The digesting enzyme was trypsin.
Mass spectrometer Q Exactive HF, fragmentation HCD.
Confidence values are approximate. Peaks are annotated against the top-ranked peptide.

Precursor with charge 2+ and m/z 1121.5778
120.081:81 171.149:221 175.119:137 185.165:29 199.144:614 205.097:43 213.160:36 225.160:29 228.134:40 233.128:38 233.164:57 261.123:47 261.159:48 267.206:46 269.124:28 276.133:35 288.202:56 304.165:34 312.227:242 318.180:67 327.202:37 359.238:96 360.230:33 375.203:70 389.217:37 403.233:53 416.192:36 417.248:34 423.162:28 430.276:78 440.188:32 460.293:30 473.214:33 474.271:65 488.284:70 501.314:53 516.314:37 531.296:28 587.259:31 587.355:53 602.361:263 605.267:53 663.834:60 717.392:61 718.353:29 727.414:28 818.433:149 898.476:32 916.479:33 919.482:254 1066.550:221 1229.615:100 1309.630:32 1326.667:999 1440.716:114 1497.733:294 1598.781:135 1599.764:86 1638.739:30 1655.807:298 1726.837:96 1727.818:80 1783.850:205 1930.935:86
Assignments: {"175.119": "y1", "288.202": "y2", "359.238": "y3", "430.276": "y4", "501.314": "y5", "602.361": "y6", "717.392": "y7", "818.433": "y8", "919.482": "y9", "1066.550": "y10", "1229.615": "y11", "1326.667": "y12", "663.834": "y12^2", "1440.716": "y13", "1497.733": "y14", "1598.781": "y15", "1655.807": "y16", "1726.837": "y17", "1783.850": "y18", "1930.935": "y19", "199.144": "b2", "312.227": "b3", "516.314": "b5", "587.355": "b6", "916.479": "b10", "1309.630": "y12-NH3", "727.414": "b8-H2O", "898.476": "b10-H2O", "171.149": "a2", "185.165": "internal VI-CO", "205.097": "internal FG", "213.160": "internal VI", "233.128": "internal PY-CO", "233.164": "internal IF-CO", "261.123": "internal PY", "261.159": "internal IF", "269.124": "internal GNP", "276.133": "internal FGA", "318.180": "internal IFG", "327.202": "internal AAAL", "360.230": "internal VIF", "389.217": "internal IFGA", "417.248": "internal VIFG", "120.081": "imm. F"}
Best hit: VVIFGAGTGNPYFTTDTAAALR [high, 99%]
PTMs: none
Error: -0.9 ppm
Intensity explained: 86%
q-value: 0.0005
Neutral mass: 2241.141 Da
Order not shown by the fragments: none